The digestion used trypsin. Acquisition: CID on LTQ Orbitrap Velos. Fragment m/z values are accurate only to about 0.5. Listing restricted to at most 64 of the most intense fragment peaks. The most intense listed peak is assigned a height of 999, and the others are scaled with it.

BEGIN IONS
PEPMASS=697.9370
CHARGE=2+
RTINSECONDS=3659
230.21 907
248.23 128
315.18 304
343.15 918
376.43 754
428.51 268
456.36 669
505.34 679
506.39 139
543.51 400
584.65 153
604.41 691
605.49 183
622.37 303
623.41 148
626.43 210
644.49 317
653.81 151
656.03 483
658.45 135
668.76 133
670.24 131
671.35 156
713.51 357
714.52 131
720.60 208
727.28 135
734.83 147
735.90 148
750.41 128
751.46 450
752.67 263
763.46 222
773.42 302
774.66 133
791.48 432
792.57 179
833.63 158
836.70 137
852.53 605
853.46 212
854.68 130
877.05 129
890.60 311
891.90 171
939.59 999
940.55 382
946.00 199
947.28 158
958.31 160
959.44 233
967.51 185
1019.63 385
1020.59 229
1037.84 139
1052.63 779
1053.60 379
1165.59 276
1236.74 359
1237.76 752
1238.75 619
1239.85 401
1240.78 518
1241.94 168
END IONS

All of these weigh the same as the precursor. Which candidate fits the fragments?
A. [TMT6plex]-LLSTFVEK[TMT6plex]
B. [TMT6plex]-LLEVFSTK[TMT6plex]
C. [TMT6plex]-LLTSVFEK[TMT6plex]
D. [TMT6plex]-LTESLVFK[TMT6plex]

The peptide is [TMT6plex]-LLSTFVEK[TMT6plex] (A).

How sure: 0.99
Explained peaks:
- 939.59: y6
- 343.15: b1
- 1052.63: y7
- 376.43: y1 or y4++
- 604.41: y3
- 505.34: y2
- 456.36: b2
- 852.53: y5
- 751.46: y4
- 791.48: b5
- 543.51: b3
- 1019.63: b7
- 940.55: y6 M+1
- 1053.60: y7 M+1
- 644.49: b4
- 890.60: b6
- 315.18: a1
- 428.51: a2
- 1020.59: b7 M+1
- 853.46: y5 M+1
- 626.43: b4-H2O
- 605.49: y3 M+1
- 792.57: b5 M+1
- 506.39: y2 M+1